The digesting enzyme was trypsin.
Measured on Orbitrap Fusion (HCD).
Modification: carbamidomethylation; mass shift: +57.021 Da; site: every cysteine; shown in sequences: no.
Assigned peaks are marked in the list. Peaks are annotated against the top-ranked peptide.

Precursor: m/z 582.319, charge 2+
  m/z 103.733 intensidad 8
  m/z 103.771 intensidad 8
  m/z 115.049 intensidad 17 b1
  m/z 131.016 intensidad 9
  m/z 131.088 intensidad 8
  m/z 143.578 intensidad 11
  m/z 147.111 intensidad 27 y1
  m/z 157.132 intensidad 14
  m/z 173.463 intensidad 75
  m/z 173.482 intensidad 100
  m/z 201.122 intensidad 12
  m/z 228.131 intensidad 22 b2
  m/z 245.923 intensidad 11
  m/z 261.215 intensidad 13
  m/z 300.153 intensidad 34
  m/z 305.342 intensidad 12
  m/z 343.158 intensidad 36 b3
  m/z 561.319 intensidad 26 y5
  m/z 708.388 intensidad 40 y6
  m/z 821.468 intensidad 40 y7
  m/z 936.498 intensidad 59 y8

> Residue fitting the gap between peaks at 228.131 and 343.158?
For a gap of 115.027, the match is aspartate (D), with residue mass 115.027.

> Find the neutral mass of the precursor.
1162.623 Da, found by subtracting 1.00728 from the m/z and multiplying the difference by 2.

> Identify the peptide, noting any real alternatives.
(carb)-ALDLFTEAIK
How sure: good, 85%
Could also be: none of these (speculative, 15%)